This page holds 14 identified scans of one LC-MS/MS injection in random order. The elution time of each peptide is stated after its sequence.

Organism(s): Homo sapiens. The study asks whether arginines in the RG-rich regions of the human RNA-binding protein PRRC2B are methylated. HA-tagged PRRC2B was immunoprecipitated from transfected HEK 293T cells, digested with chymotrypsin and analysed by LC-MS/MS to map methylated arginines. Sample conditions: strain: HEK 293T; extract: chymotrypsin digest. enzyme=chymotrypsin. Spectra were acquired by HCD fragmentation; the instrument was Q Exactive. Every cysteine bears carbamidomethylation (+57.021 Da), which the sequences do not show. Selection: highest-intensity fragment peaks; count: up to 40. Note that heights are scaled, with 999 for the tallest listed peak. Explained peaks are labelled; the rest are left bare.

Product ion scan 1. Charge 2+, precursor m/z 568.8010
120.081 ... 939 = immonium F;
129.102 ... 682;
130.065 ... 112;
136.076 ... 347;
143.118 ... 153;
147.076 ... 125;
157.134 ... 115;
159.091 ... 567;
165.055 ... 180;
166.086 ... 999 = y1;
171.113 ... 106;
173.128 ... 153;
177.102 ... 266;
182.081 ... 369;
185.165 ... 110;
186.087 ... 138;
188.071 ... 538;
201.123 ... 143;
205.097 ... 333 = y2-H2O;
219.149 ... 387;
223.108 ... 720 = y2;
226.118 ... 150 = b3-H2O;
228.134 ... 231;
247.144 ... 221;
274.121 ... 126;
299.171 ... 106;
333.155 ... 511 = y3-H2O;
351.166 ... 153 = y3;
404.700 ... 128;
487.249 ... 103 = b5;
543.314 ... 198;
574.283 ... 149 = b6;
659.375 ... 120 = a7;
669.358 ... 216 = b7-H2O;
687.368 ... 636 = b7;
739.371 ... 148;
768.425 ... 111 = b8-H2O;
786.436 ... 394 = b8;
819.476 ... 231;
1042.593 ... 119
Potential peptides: {"GSVKDSIVQGF": "99%"}
Elution time: 40.6 minutes

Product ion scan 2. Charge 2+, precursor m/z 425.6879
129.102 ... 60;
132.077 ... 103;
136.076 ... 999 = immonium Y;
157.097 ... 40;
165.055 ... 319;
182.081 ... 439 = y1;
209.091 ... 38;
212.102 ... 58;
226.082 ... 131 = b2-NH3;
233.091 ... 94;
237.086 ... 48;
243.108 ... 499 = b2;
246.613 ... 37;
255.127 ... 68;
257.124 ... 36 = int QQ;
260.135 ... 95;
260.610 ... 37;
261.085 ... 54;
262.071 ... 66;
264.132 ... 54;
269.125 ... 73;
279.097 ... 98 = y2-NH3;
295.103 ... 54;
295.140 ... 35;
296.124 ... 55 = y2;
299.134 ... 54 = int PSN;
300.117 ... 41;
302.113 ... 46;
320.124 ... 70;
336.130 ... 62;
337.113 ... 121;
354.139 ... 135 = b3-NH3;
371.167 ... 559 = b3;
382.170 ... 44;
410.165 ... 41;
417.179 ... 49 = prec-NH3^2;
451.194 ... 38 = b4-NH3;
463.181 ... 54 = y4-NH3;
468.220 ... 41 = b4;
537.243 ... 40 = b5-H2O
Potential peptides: {"NQQPSNY": "99%"}
Elution time: 20.9 minutes

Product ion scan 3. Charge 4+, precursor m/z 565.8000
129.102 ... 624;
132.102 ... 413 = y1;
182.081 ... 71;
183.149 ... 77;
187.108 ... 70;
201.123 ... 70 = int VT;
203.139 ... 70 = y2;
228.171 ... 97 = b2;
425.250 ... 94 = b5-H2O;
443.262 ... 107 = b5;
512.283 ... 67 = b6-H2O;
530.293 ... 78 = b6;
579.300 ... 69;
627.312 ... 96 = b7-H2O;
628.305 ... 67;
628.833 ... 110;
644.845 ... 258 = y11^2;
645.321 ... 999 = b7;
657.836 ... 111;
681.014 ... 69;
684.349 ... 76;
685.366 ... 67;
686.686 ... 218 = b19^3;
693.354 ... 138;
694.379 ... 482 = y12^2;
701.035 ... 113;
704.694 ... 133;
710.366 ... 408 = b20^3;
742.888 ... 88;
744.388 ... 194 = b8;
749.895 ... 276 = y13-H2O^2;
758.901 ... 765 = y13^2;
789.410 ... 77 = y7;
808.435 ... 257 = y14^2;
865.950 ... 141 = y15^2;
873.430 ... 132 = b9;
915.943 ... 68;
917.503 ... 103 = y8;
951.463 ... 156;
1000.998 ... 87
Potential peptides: {"KVGGTSDVEVNEKKDRVTDAL": "99%"}
Elution time: 28.5 minutes

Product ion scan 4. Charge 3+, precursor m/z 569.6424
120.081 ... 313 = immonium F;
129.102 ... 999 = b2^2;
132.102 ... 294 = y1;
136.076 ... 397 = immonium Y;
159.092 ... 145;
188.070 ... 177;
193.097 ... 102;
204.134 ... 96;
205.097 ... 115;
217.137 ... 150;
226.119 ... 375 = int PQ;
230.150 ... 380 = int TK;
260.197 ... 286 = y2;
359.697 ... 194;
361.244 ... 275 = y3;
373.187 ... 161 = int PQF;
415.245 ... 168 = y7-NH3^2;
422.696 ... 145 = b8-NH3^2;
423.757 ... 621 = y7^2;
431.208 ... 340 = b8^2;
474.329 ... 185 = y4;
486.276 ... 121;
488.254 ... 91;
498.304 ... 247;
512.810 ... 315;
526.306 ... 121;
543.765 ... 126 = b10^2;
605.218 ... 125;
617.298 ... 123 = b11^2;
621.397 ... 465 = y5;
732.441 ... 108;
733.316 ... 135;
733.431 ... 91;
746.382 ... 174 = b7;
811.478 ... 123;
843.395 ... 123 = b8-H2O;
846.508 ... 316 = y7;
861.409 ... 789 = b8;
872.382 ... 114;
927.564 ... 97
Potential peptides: {"KKGPDGYDPQFITKL": "99%"}
Elution time: 40.9 minutes

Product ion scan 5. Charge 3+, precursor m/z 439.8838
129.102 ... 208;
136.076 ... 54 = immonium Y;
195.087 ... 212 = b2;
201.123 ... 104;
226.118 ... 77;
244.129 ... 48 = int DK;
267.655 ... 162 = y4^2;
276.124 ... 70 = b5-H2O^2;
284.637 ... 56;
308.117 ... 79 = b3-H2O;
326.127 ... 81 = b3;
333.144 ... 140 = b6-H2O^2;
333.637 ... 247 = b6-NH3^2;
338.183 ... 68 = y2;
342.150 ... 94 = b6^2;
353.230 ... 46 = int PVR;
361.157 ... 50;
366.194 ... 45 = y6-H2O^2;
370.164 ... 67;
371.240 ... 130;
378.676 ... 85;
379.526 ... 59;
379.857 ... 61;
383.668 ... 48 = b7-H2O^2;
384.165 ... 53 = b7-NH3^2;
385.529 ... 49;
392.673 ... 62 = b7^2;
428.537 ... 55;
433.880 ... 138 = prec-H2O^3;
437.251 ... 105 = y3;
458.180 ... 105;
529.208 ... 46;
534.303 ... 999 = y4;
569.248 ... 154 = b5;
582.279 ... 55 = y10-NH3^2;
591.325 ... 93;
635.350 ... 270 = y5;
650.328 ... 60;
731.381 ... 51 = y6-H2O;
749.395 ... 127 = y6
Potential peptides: {"HGMDKNTPVRY": "99%"}
Elution time: 22.5 minutes

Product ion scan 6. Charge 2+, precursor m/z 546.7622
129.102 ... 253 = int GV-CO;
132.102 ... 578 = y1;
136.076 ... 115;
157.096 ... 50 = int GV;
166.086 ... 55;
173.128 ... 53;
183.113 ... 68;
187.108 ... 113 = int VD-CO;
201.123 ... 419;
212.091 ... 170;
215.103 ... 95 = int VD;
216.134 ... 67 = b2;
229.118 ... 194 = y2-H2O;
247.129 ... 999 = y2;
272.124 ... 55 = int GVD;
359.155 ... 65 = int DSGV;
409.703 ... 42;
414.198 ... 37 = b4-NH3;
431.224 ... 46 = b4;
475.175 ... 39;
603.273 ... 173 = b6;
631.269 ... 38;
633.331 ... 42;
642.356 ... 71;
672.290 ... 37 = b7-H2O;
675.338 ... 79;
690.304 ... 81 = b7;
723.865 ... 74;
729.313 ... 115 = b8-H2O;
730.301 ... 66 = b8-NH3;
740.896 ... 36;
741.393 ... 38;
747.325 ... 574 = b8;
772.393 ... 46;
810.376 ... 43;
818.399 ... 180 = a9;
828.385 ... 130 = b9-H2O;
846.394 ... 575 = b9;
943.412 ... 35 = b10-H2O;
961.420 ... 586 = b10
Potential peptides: {"KSSQGDSGVDL": "99%"}
Elution time: 26.5 minutes

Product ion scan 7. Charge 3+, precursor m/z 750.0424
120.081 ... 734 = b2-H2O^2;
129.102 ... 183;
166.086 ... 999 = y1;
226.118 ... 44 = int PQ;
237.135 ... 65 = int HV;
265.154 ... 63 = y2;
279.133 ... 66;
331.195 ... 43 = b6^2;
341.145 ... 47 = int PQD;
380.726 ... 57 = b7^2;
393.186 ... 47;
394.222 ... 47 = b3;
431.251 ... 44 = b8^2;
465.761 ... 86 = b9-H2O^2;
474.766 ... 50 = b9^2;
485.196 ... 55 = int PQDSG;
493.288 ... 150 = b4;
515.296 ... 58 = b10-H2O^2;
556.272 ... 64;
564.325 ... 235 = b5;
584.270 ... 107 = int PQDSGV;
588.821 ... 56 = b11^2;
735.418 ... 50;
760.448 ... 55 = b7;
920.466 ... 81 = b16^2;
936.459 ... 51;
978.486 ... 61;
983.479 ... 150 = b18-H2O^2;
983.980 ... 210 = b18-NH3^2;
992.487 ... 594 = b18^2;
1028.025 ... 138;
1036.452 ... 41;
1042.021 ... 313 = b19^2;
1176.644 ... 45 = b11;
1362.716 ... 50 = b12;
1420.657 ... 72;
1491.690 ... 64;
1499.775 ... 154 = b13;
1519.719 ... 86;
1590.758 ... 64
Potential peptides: {"KQHVAPVTSVEWHPQDSGVF": "99%"}
Elution time: 41.6 minutes

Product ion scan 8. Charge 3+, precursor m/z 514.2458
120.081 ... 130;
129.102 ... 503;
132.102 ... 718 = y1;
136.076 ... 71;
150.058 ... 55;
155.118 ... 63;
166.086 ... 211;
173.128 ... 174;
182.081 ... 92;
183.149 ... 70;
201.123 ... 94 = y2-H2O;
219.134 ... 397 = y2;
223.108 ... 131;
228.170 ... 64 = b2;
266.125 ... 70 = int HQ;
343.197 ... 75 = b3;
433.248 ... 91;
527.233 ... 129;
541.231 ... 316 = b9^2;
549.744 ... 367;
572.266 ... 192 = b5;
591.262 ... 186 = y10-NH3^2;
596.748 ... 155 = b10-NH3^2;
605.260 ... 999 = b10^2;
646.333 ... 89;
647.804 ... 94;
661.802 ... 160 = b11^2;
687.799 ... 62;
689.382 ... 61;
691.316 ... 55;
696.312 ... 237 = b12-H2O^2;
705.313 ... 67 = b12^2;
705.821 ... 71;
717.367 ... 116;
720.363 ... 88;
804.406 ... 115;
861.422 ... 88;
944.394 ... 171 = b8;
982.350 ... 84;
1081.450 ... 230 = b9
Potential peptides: {"KVDNDENEHQLSL": "99%"}
Elution time: 30.5 minutes

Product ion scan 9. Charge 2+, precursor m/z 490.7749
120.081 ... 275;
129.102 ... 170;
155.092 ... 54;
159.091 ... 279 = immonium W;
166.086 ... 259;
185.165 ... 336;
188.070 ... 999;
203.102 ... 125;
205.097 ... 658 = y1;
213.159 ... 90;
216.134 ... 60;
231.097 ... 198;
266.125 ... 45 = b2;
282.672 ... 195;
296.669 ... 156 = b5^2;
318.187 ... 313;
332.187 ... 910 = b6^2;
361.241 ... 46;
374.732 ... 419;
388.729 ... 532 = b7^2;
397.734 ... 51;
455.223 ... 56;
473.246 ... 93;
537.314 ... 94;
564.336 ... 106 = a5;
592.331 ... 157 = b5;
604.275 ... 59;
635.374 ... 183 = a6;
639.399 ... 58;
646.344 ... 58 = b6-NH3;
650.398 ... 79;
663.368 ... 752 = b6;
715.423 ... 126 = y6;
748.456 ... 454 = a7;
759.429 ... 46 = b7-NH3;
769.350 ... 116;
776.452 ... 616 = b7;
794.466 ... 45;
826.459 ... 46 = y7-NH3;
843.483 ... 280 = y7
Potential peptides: {"HQRGIALW": "99%"}
Elution time: 39.4 minutes

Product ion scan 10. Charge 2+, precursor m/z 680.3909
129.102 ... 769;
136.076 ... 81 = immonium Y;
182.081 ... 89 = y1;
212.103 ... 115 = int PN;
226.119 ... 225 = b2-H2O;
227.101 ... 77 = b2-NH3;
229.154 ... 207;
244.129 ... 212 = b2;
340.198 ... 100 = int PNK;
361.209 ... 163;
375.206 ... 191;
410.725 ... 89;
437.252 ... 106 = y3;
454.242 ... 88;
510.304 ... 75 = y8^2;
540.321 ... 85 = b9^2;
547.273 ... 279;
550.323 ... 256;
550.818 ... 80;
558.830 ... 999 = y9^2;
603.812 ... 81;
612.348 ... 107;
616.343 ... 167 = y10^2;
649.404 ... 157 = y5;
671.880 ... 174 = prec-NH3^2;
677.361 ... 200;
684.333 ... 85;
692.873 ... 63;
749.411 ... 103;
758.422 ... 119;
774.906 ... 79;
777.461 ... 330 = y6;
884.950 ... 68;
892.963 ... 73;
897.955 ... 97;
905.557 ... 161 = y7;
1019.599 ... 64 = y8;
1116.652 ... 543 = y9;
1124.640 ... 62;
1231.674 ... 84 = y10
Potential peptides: {"KDPNKQVIRVY": "99%"}
Elution time: 27.0 minutes

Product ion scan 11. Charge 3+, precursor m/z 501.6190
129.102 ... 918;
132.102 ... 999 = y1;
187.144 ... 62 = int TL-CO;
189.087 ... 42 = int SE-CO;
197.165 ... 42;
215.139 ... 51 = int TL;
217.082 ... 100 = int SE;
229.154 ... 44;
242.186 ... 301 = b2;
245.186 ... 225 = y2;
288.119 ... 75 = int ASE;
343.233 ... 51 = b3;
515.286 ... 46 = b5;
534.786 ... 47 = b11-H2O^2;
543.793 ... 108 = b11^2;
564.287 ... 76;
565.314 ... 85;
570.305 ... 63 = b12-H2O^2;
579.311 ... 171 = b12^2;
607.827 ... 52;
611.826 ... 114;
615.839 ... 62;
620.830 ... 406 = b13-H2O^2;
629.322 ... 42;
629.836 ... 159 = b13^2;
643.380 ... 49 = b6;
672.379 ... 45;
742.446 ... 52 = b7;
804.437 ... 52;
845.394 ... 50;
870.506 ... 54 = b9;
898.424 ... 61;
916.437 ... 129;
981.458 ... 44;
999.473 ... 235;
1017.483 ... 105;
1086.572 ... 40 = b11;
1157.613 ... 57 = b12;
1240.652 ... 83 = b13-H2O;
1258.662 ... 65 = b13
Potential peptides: {"IKTGDKVGASEATLL": "99%"}
Elution time: 35.0 minutes

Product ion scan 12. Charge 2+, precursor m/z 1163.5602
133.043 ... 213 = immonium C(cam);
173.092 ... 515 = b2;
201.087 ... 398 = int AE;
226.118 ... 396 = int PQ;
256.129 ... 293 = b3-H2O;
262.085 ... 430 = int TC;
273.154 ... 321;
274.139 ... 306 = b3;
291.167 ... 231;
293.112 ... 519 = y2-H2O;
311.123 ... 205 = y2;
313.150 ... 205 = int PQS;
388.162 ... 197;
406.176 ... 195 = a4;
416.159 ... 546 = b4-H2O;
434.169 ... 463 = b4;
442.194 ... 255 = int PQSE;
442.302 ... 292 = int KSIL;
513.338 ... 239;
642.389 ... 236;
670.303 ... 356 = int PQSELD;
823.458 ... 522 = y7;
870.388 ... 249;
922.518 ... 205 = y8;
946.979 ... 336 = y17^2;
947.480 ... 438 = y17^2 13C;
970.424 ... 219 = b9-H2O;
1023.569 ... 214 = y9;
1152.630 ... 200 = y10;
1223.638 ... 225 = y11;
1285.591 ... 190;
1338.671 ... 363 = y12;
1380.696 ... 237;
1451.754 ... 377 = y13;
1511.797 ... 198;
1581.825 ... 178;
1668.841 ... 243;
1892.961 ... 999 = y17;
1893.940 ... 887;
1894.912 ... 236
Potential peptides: {"TATCPQSELDAETVKSILAEY": "99%"}
Elution time: 57.2 minutes

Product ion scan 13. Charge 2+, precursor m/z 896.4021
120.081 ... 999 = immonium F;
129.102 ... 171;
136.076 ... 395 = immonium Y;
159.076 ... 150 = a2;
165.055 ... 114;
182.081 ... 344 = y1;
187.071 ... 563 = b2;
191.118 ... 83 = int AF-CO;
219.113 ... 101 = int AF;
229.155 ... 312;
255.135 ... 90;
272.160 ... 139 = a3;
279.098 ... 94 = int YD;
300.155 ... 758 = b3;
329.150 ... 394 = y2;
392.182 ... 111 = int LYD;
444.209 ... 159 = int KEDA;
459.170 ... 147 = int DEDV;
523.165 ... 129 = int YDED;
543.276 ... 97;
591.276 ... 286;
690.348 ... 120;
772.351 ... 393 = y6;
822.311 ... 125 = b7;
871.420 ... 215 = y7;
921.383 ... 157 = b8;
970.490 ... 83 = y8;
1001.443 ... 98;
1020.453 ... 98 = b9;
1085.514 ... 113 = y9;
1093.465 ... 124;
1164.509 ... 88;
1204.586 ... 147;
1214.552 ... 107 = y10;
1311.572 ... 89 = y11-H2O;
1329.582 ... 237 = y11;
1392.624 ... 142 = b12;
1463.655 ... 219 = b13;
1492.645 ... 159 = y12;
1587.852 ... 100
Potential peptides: {"DALYDEDVVKEDAFY": "99%"}
Elution time: 49.4 minutes

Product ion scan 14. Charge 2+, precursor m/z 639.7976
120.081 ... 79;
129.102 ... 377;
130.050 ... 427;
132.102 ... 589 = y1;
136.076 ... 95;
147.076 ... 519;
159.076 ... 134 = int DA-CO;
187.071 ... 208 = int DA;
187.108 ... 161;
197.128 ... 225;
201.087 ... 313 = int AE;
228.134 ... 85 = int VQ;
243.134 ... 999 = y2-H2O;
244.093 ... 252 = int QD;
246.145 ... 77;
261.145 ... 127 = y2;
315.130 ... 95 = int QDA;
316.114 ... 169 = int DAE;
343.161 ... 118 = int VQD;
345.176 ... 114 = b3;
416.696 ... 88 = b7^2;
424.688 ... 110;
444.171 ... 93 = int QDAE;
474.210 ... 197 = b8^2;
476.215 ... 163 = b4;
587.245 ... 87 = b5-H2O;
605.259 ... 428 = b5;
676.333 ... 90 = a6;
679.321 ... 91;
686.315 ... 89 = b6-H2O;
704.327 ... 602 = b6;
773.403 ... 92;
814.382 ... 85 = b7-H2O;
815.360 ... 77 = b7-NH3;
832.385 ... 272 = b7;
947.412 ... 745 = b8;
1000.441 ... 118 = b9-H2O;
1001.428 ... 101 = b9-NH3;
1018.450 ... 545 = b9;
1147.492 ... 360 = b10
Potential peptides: {"KSEMEVQDAEL": "99%"}
Elution time: 34.3 minutes